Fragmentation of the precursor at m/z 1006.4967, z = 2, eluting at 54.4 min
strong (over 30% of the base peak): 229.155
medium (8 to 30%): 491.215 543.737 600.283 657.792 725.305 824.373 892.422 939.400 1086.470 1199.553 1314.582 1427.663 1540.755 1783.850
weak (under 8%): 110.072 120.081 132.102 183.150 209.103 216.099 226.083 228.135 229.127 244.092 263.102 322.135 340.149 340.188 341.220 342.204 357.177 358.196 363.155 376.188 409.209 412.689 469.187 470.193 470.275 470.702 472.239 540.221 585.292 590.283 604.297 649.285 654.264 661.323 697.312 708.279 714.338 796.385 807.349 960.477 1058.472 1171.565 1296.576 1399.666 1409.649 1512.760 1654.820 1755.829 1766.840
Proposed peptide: HAMEANAVDFLDLLNEPL, 0.99
Chemical formula: C89H138N22O29S; Precursor error: +3.4 ppm; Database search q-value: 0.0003; Species: Cellulophaga lytica; Specificity: one end was not made by the enzyme; Order not shown by the fragments: H1-A2
Peak assignments: imm. H at 110.072; imm. F at 120.081; y1 at 132.102; b2 at 209.103; int NE-CO at 216.099; int NE-H2O at 226.083; int LN at 228.135; y2 at 229.155; int NE at 244.092; int DF at 263.102; b3-H2O at 322.135; b3 at 340.149; y3-H2O at 340.188; int LLN at 341.220; int LDL at 342.204; int LNE at 357.177; y3 at 358.196; int DFL at 376.188; b4 at 469.187; y4 at 472.239; int DFLD at 491.215; b5 at 540.221; b10 2+ at 543.737; b11 2+ at 600.283; b12-NH3 2+ at 649.285; b6 at 654.264; b12 2+ at 657.792; a7 at 697.312; b7-NH3 at 708.279; b13 2+ at 714.338; b7 at 725.305; b8-NH3 at 807.349; b8 at 824.373; b16 2+ at 892.422; b9 at 939.400; a10 at 1058.472; b10 at 1086.470; a11 at 1171.565; b11 at 1199.553; b12-H2O at 1296.576; b12 at 1314.582; a13 at 1399.666; b13-H2O at 1409.649; b13 at 1427.663; a14 at 1512.760; b14 at 1540.755; a16 at 1755.829; b16 at 1783.850

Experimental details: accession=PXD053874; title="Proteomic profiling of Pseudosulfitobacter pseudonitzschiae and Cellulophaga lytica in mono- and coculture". Species in the dataset: Cellulophaga lytica and Pseudosulfitobacter pseudonitzschiae. Cells harvested from RMAR agar plates, lysed in SDS/DTT buffer by sonication, digested using protein aggregation capture on microparticles; nano-LC (nLC1000) Orbitrap Exploris 480 data-dependent MS/MS, label-free quantification with MaxQuant. Experimental condition: material: cells from agar colonies; medium: RMAR agar (1.2% agar). Digestion protease: trypsin. The mass spectrometer used was Orbitrap Exploris 480, with HCD as the fragmentation method.